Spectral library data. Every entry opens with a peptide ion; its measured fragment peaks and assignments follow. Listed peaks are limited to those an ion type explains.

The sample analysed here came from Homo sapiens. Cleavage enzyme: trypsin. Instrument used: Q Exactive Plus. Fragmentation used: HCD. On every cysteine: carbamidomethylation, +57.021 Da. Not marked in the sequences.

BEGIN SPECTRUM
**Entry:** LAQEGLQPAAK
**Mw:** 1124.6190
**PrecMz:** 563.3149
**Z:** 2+
84.045   34.5% E-H2O immonium
84.081   27.8% K-NH3 immonium
86.097   100.0% L/I immonium
101.071   61.9% Q immonium
102.055   4.7% E immonium
115.087   4.3% internal AA-CO
129.102   30.9% y1-H2O+
130.086   9.8% y1-NH3+
143.081   4.4% internal AA
143.118   10.7% internal GL-CO
147.113   18.4% y1+
157.134   37.0% a2+
171.112   11.9% internal GL
185.128   28.4% b2+
200.103   14.8% internal AQ
218.150   12.2% y2+
240.133   4.2% internal PAA
242.151   3.9% internal LQ
258.108   9.9% internal QE
313.187   9.2% b3+
386.240   65.1% y4+
462.250   9.8% y9-H2O++
514.297   5.2% y5+
627.379   4.1% y6+
684.407   31.2% y7+
813.446   28.6% y8+
941.495   12.4% y9+
END SPECTRUM
Confidence: near certain, 99%

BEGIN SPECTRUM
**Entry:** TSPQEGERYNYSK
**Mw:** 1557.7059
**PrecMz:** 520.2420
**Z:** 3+
112.087   2.3% R-NH3 immonium
129.102   59.0% y1-H2O+
130.086   20.5% y1-NH3+
136.076   18.8% Y immonium
147.113   30.3% y1+
157.097   2.8% internal SP-CO
161.092   100.0% a2+
185.093   2.3% internal SP
187.071   6.9% internal EG
189.087   59.9% b2+
198.123   10.5% internal PQ-CO
199.107   2.2% y3++
216.134   5.2% y2-H2O+
226.118   26.8% internal PQ
234.145   19.8% y2+
258.143   2.0% a3+
355.160   8.1% internal PQE
508.748   1.7% y8++
573.266   3.4% y9++
637.294   6.8% y10++
685.820   19.3% y11++
686.321   19.9% y11++ 13C
729.332   2.3% y12++
1016.477   6.3% y8+
1273.581   1.9% y10+
END SPECTRUM
Confidence: near certain, 99%

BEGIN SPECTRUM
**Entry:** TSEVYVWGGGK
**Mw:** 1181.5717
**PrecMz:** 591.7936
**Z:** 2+
84.045   7.6% E-H2O immonium
84.081   7.1% K-NH3 immonium
102.055   43.9% E immonium
129.102   34.2% y1-H2O+
130.086   13.1% y1-NH3+
136.075   100.0% Y immonium
147.112   30.3% y1+
161.091   33.1% a2+
171.076   15.8% b2-H2O+
189.086   27.6% b2+
201.122   13.5% internal EV-CO
229.116   9.4% internal EV
261.155   9.2% y3+
300.119   46.1% b3-H2O+
318.127   11.7% b3+
318.176   34.7% y4+
504.256   51.7% y5+
603.321   15.7% y6+
766.387   55.5% y7+
865.450   14.2% y8+
994.485   12.9% y9+
END SPECTRUM
Confidence: near certain, 99%

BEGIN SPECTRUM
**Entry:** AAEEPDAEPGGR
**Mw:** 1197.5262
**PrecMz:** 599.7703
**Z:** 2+
84.045   4.8% E-H2O immonium
102.055   23.3% E immonium
115.087   27.9% a2+
143.081   60.9% b2+
175.119   6.3% y1+
201.086   15.2% internal AE
213.087   5.5% internal PD
259.092   31.3% internal EE
272.124   42.1% b3+
386.214   40.9% y4+
399.690   21.3% y8++
401.167   5.4% b4+
413.164   6.2% internal EPDA
515.256   6.8% y5+
586.295   28.2% y6+
798.373   100.0% y8+
END SPECTRUM
Confidence: near certain, 99%

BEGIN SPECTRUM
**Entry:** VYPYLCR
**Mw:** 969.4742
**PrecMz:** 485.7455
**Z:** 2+
70.066   81.2% P immonium
72.081   53.5% V immonium
86.097   77.0% L/I immonium
112.087   2.1% R-NH3 immonium
133.043   1.7% C(cam) immonium
136.076   100.0% Y immonium
158.092   1.7% y1-NH3+
175.119   16.2% y1+
233.128   18.6% internal YP-CO
235.144   62.1% a2+
261.124   8.4% internal YP
263.138   9.5% b2+
335.148   2.9% y2+
354.677   6.6% y5++
448.234   21.0% y3+
611.297   19.7% y4+
708.349   55.9% y5+
END SPECTRUM
Confidence: near certain, 99%